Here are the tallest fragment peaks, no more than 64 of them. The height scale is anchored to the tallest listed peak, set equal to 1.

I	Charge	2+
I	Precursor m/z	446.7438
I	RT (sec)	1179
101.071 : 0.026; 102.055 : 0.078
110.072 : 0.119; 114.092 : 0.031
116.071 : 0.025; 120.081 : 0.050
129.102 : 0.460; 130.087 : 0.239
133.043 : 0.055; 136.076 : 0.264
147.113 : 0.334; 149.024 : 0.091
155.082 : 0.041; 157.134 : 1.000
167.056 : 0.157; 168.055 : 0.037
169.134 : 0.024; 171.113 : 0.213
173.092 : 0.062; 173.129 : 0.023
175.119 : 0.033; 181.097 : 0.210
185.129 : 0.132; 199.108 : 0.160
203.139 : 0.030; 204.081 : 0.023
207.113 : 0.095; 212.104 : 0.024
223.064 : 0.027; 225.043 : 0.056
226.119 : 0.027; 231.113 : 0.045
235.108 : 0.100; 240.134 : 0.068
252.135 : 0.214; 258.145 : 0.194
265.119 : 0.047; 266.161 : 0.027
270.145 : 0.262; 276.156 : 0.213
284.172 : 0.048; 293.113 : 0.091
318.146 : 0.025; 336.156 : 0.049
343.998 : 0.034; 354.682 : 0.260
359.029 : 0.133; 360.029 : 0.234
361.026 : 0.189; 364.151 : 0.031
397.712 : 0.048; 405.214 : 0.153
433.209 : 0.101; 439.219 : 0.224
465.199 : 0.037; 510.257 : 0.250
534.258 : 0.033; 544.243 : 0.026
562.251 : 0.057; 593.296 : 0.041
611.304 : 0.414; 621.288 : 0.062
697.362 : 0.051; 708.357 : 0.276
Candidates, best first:
1. ALPTAYEK - 0.99
Modified residues: none | Monoisotopic mass: 891.4702 Da | Mass error: +3.2 ppm | Protein's organism: Equus caballus | Precursor neutral mass: 891.473 Da | Stretches of unproven order: A1-L2
Matched peaks: 102.055 -> imm. E | 129.102 -> y1-H2O | 130.087 -> y1-NH3 | 136.076 -> imm. Y | 147.113 -> y1 | 155.082 -> internal TA-H2O | 157.134 -> a2 | 171.113 -> internal PT-CO | 173.092 -> internal TA | 181.097 -> internal PT-H2O | 185.129 -> b2 | 199.108 -> internal PT | 207.113 -> internal AY-CO | 235.108 -> internal AY | 252.135 -> internal PTA-H2O | 258.145 -> y2-H2O | 265.119 -> internal YE-CO | 270.145 -> internal PTA | 276.156 -> y2 | 293.113 -> internal YE | 318.146 -> internal TAY-H2O | 336.156 -> internal TAY | 354.682 -> y6 2+ | 364.151 -> internal AYE | 433.209 -> internal PTAY | 439.219 -> y3 | 465.199 -> internal TAYE | 510.257 -> y4 | 562.251 -> internal PTAYE | 593.296 -> y5-H2O | 611.304 -> y5 | 708.357 -> y6

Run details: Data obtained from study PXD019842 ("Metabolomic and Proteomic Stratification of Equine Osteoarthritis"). The sample was taken from Equus caballus. Sample details: material: synovial fluid; extract: ProteoMiner depleted. Digestion was done with trypsin. Mass spectrometer used: Q Exactive.